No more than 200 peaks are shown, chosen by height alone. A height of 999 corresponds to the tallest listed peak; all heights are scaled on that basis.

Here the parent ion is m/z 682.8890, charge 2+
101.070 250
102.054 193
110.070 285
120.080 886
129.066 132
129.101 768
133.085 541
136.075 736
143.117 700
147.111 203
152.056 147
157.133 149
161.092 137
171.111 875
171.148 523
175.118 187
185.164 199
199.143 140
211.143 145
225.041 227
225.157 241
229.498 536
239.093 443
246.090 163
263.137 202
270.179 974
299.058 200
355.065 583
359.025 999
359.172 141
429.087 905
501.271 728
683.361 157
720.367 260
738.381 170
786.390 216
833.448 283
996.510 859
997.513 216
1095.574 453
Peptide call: GIVVYLETTIEK
Certainty: secure, 99%
Modified residues: none
Precursor mass error: +2.6 ppm
Bond coverage: 6 of 11
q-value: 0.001
Protein match: Shikimate kinase (aroK, Q9KNV1)
Location: 98-109
Labelled peaks: 102.05 = immonium E; 129.10 = y1-18; 136.08 = immonium Y; 143.12 = a2; 147.11 = y1; 171.11 = b2; 270.18 = b3; 720.37 = y6; 833.45 = y7; 996.51 = y8; 997.51 = y8+i; 1095.57 = y9

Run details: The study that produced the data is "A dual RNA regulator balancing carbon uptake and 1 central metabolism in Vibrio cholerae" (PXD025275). Sample from Vibrio cholerae O1 biovar El Tor str. N16961. Conditions of this sample: material: cell lysate immunoprecipitate; genotype: wild type with SPA-tagged vcdP over-expression plasmid; treatment: anti-FLAG pull-down; medium: LB; time: mid-log phase. Digestion protease: trypsin. MS/MS on Q Exactive Plus, fragmentation by HCD.